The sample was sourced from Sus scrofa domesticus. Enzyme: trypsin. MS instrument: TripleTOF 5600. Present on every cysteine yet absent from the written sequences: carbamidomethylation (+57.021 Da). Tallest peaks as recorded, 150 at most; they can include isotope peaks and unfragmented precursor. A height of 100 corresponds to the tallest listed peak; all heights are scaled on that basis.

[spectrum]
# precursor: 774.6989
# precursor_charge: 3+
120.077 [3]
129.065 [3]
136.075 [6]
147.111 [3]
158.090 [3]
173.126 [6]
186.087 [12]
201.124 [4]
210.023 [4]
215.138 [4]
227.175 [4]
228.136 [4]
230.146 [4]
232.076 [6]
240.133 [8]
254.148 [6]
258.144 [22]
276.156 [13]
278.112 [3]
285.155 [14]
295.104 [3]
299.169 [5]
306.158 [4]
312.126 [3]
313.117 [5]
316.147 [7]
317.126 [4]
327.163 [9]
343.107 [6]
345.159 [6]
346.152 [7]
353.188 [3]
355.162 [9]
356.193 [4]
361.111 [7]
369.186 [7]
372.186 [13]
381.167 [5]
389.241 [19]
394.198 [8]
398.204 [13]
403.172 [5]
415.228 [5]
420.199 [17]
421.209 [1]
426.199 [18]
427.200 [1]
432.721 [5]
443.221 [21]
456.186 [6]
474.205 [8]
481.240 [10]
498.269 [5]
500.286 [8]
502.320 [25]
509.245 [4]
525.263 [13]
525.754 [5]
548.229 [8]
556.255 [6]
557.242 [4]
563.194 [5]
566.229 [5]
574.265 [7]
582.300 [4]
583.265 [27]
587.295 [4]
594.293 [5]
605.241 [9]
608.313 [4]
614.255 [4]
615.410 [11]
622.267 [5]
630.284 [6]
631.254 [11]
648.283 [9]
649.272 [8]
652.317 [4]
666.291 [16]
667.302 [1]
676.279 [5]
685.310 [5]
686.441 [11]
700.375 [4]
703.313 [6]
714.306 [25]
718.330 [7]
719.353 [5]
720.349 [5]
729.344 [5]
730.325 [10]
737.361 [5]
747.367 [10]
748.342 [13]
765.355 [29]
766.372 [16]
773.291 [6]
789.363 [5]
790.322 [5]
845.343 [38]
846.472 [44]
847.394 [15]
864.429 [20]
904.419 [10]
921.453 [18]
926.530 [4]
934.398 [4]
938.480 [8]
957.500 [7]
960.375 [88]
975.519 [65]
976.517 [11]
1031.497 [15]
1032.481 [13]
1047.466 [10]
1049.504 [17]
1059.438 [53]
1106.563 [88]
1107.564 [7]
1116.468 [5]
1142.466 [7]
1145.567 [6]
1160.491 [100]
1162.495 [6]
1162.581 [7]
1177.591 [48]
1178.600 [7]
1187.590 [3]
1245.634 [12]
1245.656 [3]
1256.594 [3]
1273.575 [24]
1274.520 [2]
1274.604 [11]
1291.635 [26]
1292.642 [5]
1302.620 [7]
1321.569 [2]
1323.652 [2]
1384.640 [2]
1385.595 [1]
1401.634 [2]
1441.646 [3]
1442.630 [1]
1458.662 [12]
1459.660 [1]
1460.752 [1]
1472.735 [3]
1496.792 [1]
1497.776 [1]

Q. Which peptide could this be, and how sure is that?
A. QQHGNTVVGQITVDMMYGGMR [99%]

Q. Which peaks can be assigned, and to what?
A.
ion	m/z
y10	1160.49
y8	960.38
y9	1059.44
y7	845.34
b7	765.36
y5	583.27
y6	714.31
y11	1273.58
b8	864.43
b9	921.45
y4	420.20
b10	1049.50
b6	666.29
b8-NH3	847.39
b10-H2O	1031.50
int VGQ	285.16
b7-NH3	748.34
int GNTV	372.19
b10++	525.26
b10-NH3	1032.48
y13	1458.66
b12-H2O	1245.63
int GQ	186.09
b7-H2O	747.37
b9-NH3	904.42
b6-H2O	648.28
b6-NH3	649.27
b5-NH3	548.23
y3-NH3	346.15
int TVD	316.15
y10-H2O	1142.47
b11	1162.58
int TV-CO	173.13
imm Y	136.08
b11-NH3	1145.57
y4-NH3	403.17
int GQI	299.17
b8++	432.72
y5-NH3	566.23
int TV	201.12
int IT	215.14
y2	306.16
int YGG	278.11
y1-NH3	158.09
y13-NH3	1441.65
y12	1401.63
y13 iso1	1459.66

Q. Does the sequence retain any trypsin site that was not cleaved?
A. Missed cleavages: none.

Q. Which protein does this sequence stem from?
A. Citrate synthase, mitochondrial (CS, P00889), residues 53 to 73 (other genes whose proteins hold it: 4).

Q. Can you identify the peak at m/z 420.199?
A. Identity of m/z 420.199: y4 - the last 4 residues (GGMR), charge 1+.

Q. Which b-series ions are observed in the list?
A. b6, b7, b8, b9, b10 and b11.